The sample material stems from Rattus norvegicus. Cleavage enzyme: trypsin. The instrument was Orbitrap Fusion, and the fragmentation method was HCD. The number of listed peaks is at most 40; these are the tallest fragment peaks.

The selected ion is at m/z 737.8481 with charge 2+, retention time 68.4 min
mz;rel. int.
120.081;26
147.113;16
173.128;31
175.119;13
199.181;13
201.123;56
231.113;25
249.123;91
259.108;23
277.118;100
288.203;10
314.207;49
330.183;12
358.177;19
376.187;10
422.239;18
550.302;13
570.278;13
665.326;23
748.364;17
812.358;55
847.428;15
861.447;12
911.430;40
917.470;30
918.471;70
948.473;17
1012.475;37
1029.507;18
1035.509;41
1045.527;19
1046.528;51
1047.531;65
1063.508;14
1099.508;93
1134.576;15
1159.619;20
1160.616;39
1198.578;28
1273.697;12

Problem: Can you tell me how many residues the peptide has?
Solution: It contains 12 residues.

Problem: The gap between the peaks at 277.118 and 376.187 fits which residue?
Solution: The match is valine (V): gap 99.069, residue mass 99.068.

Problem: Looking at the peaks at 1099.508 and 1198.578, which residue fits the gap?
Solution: Here the gap is 99.070, a match for valine (V) with its residue mass of 99.068.

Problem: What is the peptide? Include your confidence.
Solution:
- EFVSTVM[+15.9949]DQFQK	99%

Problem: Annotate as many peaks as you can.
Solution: 120.081 -> imm. F, 147.113 -> y1, 173.128 -> int(TV-CO), 201.123 -> int(TV), 249.123 -> a2, 259.108 -> b2-H2O, 277.118 -> b2, 358.177 -> b3-H2O, 376.187 -> b3, 422.239 -> y3, 550.302 -> y4, 665.326 -> y5, 748.364 -> y6-CH4SO, 812.358 -> y6, 847.428 -> y7-CH4SO, 911.430 -> y7, 948.473 -> y8-CH4SO, 1012.475 -> y8, 1035.509 -> y9-CH4SO, 1099.508 -> y9, 1134.576 -> y10-CH4SO, 1198.578 -> y10

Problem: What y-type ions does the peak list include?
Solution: y1, y3, y4, y5, y6, y7, y8, y9 and y10.

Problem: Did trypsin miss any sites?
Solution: None were missed.